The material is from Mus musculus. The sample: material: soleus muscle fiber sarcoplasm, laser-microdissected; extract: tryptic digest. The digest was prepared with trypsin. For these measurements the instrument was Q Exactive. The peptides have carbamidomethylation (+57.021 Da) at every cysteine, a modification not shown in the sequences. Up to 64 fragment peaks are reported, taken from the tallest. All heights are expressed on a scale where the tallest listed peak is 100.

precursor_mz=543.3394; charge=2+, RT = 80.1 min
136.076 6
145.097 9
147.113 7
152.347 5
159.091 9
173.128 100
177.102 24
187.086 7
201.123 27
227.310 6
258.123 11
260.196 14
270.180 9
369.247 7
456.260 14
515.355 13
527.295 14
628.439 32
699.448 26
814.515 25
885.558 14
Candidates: {"SLAWLK[+27.9949]VLK": "90%"}
Mass error: -0.2 ppm
Intensity explained: 78%
Backbone bonds with an ion: 6 of 8
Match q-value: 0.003
Residues whose order the peaks leave open: S1-L2, K6-V7
Identified fragments: a2 = 173.128, y5 = 628.439, b2 = 201.123, y6 = 814.515, y2 = 260.196, internal WLK[+27.9949] = 456.260, y7 = 885.558, internal AWLK[+27.9949] = 527.295, y4 = 515.355, internal AW = 258.123, internal LK[+27.9949] = 270.180, Imm-W = 159.091, internal LK[+27.9949]V = 369.247, y1 = 147.113